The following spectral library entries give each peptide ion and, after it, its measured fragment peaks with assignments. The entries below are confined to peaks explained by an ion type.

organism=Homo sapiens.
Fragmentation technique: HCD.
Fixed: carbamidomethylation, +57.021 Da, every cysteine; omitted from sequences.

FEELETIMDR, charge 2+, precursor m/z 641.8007
102.056:306 <imm(E)>
120.081:1000 <imm(F)>
175.119:353 <y1>
197.129:67 <internal-TI-H2O>
213.087:79 <internal-ET-H2O>
215.139:170 <internal-TI>
231.097:40 <internal-ET>
241.081:46 <internal-EE-H2O>
243.135:92 <internal-EL>
249.124:584 <a2>
259.093:42 <internal-EE>
277.119:507 <b2>
290.146:69 <y2>
406.160:217 <b3>
421.186:126 <y3>
534.270:121 <y4>
635.317:344 <y5>
746.343:77 <y6-H2O>
764.361:386 <y6>
877.445:283 <y7>
988.475:75 <y8-H2O>
1006.490:435 <y8>
Confidence in the match: near certain, 99%

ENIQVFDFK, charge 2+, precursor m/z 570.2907
84.045:299 <imm(E-H2O)>
84.081:110 <imm(K-NH3)>
86.097:1000 <imm(L/I)>
87.056:40 <imm(N)>
88.040:26 <imm(D)>
101.071:149 <imm(Q)>
102.055:259 <a1>
120.081:350 <imm(F)>
129.102:249 <y1-H2O>
130.087:95 <y1-NH3>
147.113:290 <y1>
200.140:120 <internal-NI-CO>
216.098:69 <a2>
226.082:352 <b2-H2O>
227.067:59 <b2-NH3>
228.134:95 <internal-NI>
242.150:235 <internal-IQ>
244.093:473 <b2>
263.103:98 <internal-FD>
276.171:59 <y2-H2O>
294.181:656 <y2>
339.166:242 <b3-H2O>
341.219:42 <internal-IQV>
356.192:62 <internal-NIQ>
357.179:74 <b3>
362.169:81 <internal-VFD>
383.200:26 <y6-H2O++>
391.196:26 <y3-H2O>
409.208:238 <y3>
467.228:87 <b4-H2O>
490.231:26 <internal-QVFD>
556.277:398 <y4>
655.344:447 <y5>
765.389:109 <y6-H2O>
766.380:320 <y6-NH3>
783.403:280 <y6>
828.384:65 <b7-H2O>
896.485:170 <y7>
Confidence in the match: near certain, 99%

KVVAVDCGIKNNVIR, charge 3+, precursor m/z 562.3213
101.107:75 <a1>
143.118:135 <internal-VA-CO>
171.113:275 <internal-VA>
171.149:126 <internal-VV-CO>
175.119:148 <y1>
199.144:115 <internal-VV>
200.176:89 <a2>
210.161:51 <b2-H2O>
211.146:82 <b2-NH3>
228.170:109 <b2>
270.180:198 <internal-VVA>
286.138:50 <internal-AVD>
309.229:53 <b3-H2O>
327.238:36 <b3>
333.085:45 <internal-DCG>
398.279:46 <b4>
537.298:404 <y9++>
556.641:95 <prec-NH3+++>
594.811:274 <y10++>
615.357:332 <y5>
644.345:375 <y11++>
679.862:705 <y12++>
720.891:58 <y13-NH3++>
729.397:1000 <y13++>
743.450:382 <y6>
778.931:320 <y14++>
856.536:66 <y7>
913.554:223 <y8>
942.511:43 <b9>
1073.593:136 <y9>
1188.608:337 <y10>
1287.679:90 <y11>
1358.724:105 <y12>
Confidence in the match: near certain, 99%

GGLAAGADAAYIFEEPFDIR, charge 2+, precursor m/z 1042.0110
175.119:197 <y1>
228.134:493 <b3>
288.202:1000 <y2>
299.171:181 <b4>
342.213:205 <a5>
370.208:147 <b5>
630.326:122 <y5-NH3>
647.353:745 <y5>
776.393:157 <y6>
905.438:210 <y7>
1052.501:844 <y8>
1165.589:635 <y9>
1328.655:558 <y10>
1399.688:504 <y11>
1470.739:220 <y12>
1585.741:413 <y13>
1713.811:450 <y15>
1714.815:667 <y15 13C>
Confidence in the match: near certain, 99%